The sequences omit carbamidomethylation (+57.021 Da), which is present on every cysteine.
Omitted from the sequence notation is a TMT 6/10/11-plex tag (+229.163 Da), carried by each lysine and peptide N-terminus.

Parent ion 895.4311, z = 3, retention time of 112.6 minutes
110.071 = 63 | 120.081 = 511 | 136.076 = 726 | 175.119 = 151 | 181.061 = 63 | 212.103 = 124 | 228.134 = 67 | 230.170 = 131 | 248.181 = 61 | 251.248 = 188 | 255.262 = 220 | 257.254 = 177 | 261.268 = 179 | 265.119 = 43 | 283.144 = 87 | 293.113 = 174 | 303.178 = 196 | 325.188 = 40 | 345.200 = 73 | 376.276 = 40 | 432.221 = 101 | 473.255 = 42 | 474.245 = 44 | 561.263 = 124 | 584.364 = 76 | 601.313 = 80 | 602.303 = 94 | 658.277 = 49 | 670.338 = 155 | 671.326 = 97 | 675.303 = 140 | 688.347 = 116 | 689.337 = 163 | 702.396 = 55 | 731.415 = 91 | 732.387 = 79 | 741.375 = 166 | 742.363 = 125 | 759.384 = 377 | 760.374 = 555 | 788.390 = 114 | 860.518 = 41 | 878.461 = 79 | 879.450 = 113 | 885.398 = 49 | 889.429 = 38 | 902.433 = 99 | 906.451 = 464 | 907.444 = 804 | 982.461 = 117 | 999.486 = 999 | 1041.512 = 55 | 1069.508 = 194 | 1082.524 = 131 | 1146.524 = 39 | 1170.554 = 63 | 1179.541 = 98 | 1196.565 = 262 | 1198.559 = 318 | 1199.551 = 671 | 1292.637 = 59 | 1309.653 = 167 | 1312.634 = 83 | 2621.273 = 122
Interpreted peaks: y1 (175.119), y2 (303.178), y3 (432.221), y4 (561.263), y5 (675.303), y6 (788.390), y7 (902.433), y8 (999.486), y9 (1146.524), y19++ (1170.554), b1 (345.200), b2 (473.255), b3 (601.313), b4 (688.347), b5 (759.384), b6 (906.451), b7 (1069.508), b8 (1198.559), y5-NH3 (658.277), y7-NH3 (885.398), y8-NH3 (982.461), y9-CH4SO (1082.524), y10-CH4SO (1196.565), y11-CH4SO (1309.653), b4-H2O (670.338), b4-NH3 (671.326), b5-H2O (741.375), b5-NH3 (742.363), a6 (878.461), prec-H2O+++ (889.429), internal PN (212.103), internal LN (228.134), internal YE-CO (265.119), internal YE (293.113), internal PNL (325.188), immonium F (120.081), immonium Y (136.076), cleaved tag (230.170)
Leading candidate: DQQSAFYEILNM[Oxidation]PNLNEEQR [0.99]
PTMs: oxidation on M12 | Molecular formula: C112[13C]4H179N30[15N]O40S | Error: -1.3 ppm | Explained intensity: 62% | Cleavages seen: 17 of 19 | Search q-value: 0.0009 | Organism: Staphylococcus aureus | Neutral mass: 2683.271 Da | Order not shown by the fragments: I9-N11

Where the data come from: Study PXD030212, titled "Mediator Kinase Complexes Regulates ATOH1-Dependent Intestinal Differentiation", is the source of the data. Sampled organism(s): Mus musculus. The sample: material: small intestinal organoids. The protease here was trypsin. The instrument in this experiment was Orbitrap Exploris 480.